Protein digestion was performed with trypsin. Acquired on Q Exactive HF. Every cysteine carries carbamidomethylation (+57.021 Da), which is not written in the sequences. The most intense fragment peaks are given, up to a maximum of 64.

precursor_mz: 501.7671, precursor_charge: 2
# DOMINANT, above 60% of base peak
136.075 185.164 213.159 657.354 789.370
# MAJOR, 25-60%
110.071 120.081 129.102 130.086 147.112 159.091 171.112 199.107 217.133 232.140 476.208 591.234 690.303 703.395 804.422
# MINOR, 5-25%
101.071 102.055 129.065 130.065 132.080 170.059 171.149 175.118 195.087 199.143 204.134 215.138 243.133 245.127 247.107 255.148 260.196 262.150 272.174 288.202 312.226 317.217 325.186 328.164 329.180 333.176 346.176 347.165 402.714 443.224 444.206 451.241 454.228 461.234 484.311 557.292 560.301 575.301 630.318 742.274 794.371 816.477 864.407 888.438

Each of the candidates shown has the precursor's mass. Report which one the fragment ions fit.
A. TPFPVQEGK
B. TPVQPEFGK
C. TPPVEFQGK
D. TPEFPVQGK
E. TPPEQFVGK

Option A. Compare the matched b and y ions: 13 for A, 6 for B, 6 for C, 6 for D and 6 for E.

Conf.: secure, 99%
Matched peaks: 101.071: imm Q, 102.055: imm E, 120.081: imm F, 129.102: y1-H2O+, 130.086: y1-NH3+, 147.112: y1+, 171.112: a2+, 199.107: b2+, 204.134: y2+, 325.186: PVQ internal, 328.164: b3-H2O+, 329.180: y6++, 333.176: y3+, 346.176: b3+, 402.714: y7++, 443.224: b4+, 444.206: y4-NH3+, 451.241: y8++, 454.228: PVQE internal, 461.234: y4+, 560.301: y5+, 657.354: y6+, 804.422: y7+